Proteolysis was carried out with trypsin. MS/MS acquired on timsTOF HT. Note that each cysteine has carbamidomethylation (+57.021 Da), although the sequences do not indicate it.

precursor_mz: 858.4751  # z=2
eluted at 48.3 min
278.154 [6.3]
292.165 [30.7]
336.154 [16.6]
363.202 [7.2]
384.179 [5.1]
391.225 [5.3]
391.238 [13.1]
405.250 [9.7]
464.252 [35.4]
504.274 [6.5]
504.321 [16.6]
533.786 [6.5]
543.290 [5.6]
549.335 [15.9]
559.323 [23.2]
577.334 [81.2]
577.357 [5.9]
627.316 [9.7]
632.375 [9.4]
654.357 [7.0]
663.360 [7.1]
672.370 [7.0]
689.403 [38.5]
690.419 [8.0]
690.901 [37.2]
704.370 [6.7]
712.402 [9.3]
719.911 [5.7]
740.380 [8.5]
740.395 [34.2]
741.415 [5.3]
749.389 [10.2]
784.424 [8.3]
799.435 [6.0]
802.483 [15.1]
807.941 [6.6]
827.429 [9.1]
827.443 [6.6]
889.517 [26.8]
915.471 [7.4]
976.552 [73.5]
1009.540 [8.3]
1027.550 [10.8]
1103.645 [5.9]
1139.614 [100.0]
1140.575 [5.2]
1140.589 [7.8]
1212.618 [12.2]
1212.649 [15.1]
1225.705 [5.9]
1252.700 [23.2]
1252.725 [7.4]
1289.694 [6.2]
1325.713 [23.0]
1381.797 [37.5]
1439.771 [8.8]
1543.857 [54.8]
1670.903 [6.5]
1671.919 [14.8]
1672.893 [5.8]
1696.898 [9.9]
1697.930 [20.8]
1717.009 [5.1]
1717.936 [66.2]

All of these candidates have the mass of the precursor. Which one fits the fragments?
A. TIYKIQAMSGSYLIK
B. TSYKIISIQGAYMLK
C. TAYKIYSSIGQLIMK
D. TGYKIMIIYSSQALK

Answer C: TAYKIYSSIGQLIMK. The number of matched b and y ions is 1 for A, 4 for B, 23 for C and 1 for D.

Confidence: confident
What each peak is: 278.154 (y2), 391.238 (y3), 504.321 (y4), 632.375 (y5), 689.403 (y6), 802.483 (y7), 889.517 (y8), 976.552 (y9), 1139.614 (y10), 1252.700 (y11), 690.901 (y12++), 1543.857 (y13), 807.941 (y14++), 336.154 (b3), 464.252 (b4), 577.334 (b5), 740.395 (b6), 827.429 (b7), 1027.550 (b9), 1212.618 (b11), 1325.713 (b12), 663.360 (b12++), 719.911 (b13++), 672.370 (y6-NH3), 799.435 (y14-NH3++), 559.323 (b5-H2O), 1009.540 (b9-H2O), 533.786 (b10-H2O++), 654.357 (b12-H2O++), 712.402 (a6), 292.165 (internal YK), 363.202 (internal AYK), 405.250 (internal YKI)